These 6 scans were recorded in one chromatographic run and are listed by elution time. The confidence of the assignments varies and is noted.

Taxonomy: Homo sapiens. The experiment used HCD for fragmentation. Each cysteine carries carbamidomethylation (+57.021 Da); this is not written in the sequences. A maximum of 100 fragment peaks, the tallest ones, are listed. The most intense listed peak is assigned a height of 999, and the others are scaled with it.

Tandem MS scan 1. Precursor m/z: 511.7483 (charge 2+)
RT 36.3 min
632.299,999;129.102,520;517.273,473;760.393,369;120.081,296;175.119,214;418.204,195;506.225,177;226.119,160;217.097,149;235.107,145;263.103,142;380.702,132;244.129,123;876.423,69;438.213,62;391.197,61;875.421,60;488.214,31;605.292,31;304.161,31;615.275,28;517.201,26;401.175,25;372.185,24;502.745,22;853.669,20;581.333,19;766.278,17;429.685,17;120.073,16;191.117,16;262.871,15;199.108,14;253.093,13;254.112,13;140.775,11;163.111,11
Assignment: FDKDVNER
Confidence: 0.99
Assigned peaks:
120.081 → immonium F
175.119 → y(1)
235.107 → a(2)
244.129 → internal-DK
263.103 → b(2)
304.161 → y(2)
372.185 → y(6)-NH3²⁺
380.702 → y(6)²⁺
391.197 → b(3)
401.175 → y(3)-NH3
418.204 → y(3)
438.213 → y(7)²⁺
488.214 → b(4)-H2O
502.745 → parent-H2O²⁺
506.225 → b(4)
517.273 → y(4)
605.292 → b(5)
615.275 → y(5)-NH3
632.299 → y(5)
760.393 → y(6)
875.421 → y(7)

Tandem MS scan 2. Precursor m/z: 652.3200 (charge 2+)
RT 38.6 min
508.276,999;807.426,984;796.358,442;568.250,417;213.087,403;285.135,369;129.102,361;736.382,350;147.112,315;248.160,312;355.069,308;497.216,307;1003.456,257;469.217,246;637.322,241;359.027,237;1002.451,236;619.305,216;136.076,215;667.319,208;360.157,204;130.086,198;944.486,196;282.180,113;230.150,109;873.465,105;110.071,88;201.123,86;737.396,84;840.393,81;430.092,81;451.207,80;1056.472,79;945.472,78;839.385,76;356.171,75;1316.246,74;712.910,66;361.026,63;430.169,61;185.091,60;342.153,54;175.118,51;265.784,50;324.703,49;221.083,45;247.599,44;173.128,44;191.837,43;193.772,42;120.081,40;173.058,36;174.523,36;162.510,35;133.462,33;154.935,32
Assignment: PDFHAVEPYTK
Confidence: 0.99
Assigned peaks:
110.071 → immonium H
120.081 → immonium F
129.102 → y(1)-H2O
130.086 → y(1)-NH3
136.076 → immonium Y
147.112 → y(1)
185.091 → a(2)
213.087 → b(2)
230.150 → y(2)-H2O
248.160 → y(2)
285.135 → internal-FH
356.171 → internal-FHA
360.157 → b(3)
469.217 → a(4)
497.216 → b(4)
508.276 → y(4)
568.250 → b(5)
619.305 → y(5)-H2O
637.322 → y(5)
667.319 → b(6)
736.382 → y(6)
796.358 → b(7)
807.426 → y(7)
944.486 → y(8)
1056.472 → b(9)

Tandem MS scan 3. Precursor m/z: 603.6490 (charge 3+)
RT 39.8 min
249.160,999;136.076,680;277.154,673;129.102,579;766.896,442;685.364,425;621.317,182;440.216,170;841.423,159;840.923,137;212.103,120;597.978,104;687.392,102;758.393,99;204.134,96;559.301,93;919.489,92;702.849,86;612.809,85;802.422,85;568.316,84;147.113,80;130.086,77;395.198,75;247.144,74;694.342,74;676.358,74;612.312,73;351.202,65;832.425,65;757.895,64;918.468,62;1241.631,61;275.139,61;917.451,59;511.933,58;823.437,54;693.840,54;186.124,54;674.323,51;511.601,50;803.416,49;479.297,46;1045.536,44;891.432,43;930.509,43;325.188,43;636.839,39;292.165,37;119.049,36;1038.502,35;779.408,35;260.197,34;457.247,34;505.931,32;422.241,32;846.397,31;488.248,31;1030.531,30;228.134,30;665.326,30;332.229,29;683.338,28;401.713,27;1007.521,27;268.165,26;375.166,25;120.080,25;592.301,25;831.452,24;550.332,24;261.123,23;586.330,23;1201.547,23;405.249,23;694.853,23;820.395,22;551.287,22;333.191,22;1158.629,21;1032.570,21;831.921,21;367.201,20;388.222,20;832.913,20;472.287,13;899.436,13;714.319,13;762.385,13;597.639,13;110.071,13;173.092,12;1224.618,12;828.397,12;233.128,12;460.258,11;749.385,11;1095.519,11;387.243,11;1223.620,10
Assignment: no reliable match

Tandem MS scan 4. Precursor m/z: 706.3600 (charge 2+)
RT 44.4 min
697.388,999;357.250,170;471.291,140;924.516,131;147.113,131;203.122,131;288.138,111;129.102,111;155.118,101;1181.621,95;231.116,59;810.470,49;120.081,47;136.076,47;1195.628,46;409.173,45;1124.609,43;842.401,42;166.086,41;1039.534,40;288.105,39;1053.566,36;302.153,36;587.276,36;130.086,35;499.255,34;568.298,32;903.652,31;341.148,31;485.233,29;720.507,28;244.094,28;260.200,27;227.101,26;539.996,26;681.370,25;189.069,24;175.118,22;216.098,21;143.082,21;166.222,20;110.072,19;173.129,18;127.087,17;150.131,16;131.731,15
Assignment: (+43.01)-IMAENIPENPLK
Confidence: 0.90
Assigned peaks:
129.102 → a(1)
130.086 → y(1)-NH3
147.113 → y(1)
216.098 → internal-EN-CO
227.101 → internal-PE
244.094 → internal-EN
260.200 → y(2)
288.138 → b(2)
341.148 → internal-PEN
357.250 → y(3)
471.291 → y(4)
697.388 → y(6)
810.470 → y(7)
924.516 → y(8)
1053.566 → y(9)
1124.609 → y(10)

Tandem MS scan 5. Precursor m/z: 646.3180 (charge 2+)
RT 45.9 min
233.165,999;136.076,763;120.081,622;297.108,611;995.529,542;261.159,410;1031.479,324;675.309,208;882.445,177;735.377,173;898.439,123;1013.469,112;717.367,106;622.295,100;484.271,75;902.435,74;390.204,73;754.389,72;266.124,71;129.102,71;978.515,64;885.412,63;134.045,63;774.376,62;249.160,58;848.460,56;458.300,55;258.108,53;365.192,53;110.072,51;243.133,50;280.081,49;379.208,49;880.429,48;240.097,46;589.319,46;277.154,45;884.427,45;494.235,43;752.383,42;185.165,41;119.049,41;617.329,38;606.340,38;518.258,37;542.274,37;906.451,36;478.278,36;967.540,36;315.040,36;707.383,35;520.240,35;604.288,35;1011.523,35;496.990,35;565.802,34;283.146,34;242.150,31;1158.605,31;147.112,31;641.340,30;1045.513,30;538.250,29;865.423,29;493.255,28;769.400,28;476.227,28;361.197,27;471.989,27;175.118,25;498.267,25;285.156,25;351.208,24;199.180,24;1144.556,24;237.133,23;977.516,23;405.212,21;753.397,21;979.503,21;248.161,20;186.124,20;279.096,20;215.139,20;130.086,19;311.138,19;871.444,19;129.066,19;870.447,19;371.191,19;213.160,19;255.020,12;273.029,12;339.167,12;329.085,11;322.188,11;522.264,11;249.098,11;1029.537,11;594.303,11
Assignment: FLEQVHQLYD
Confidence: 0.99
Assigned peaks:
110.072 → immonium H
120.081 → immonium F
134.045 → y(1)
136.076 → immonium Y
215.139 → internal-LE-CO
233.165 → a(2)
237.133 → internal-VH
240.097 → internal-EQ-H2O
242.150 → internal-QL
243.133 → internal-LE
249.160 → internal-LY-CO
258.108 → internal-EQ
261.159 → b(2)
266.124 → internal-HQ
277.154 → internal-LY
279.096 → y(2)-H2O
297.108 → y(2)
365.192 → internal-QVH
371.191 → internal-LEQ
379.208 → internal-HQL
390.204 → b(3)
405.212 → internal-QLY
478.278 → internal-VHQL
493.255 → internal-QVHQ
494.235 → internal-EQVH
498.267 → b(8)²⁺
518.258 → b(4)
520.240 → y(4)-H2O
538.250 → y(4)
542.274 → internal-HQLY
617.329 → b(5)
675.309 → y(5)
754.389 → b(6)
774.376 → y(6)
865.423 → b(7)-NH3
882.445 → b(7)
884.427 → y(7)-H2O
885.412 → y(7)-NH3
902.435 → y(7)
967.540 → a(8)
977.516 → b(8)-H2O
995.529 → b(8)
1013.469 → y(8)-H2O
1031.479 → y(8)
1144.556 → y(9)

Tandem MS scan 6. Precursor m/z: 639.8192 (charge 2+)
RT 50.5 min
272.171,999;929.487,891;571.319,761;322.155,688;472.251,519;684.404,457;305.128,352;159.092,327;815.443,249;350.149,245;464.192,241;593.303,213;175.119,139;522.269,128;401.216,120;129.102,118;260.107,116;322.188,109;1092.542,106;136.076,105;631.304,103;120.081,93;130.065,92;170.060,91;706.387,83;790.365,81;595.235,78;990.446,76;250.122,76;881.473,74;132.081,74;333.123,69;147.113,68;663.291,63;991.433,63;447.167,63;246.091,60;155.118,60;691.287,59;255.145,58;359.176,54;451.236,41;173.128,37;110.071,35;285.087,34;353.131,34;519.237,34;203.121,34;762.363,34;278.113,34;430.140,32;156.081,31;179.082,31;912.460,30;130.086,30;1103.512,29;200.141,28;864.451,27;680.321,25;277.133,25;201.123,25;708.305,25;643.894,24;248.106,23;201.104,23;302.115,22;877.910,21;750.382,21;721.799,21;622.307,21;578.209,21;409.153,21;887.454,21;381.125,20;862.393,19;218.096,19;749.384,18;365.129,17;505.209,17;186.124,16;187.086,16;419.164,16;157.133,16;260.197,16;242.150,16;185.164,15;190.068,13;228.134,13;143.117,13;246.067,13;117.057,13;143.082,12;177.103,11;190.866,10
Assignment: WYNMLVAEPR
Confidence: 0.99
Assigned peaks:
136.076 → immonium Y
159.092 → immonium W
175.119 → y(1)
218.096 → internal-NM-CO
246.091 → internal-NM
255.145 → y(2)-NH3
272.171 → y(2)
278.113 → internal-YN
322.155 → a(2)
350.149 → b(2)
359.176 → internal-NML
401.216 → y(3)
409.153 → internal-YNM
447.167 → b(3)-NH3
464.192 → b(3)
472.251 → y(4)
571.319 → y(5)
578.209 → b(4)-NH3
595.235 → b(4)
631.304 → parent-NH3²⁺
684.404 → y(6)
691.287 → b(5)-NH3
790.365 → b(6)-NH3
815.443 → y(7)
912.460 → y(8)-NH3
929.487 → y(8)
990.446 → b(8)-NH3
1092.542 → y(9)